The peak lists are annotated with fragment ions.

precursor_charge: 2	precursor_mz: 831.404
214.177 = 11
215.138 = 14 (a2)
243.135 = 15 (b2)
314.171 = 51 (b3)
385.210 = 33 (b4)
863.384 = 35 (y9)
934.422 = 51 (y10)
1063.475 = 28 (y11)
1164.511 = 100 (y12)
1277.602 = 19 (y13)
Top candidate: LEAAITEAGSEEAGSAR
Posterior probability: 90%
Close rivals: none found
Formula: C67H112N20O29
Intensity explained: 97%
Bond coverage: 7 of 16
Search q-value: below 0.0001

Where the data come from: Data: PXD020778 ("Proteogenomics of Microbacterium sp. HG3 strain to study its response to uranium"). The sample was obtained from Microbacterium sp. Experimental condition: strain: HG3. The enzyme used for digestion was trypsin. What were the spectra measured on? Q Exactive HF.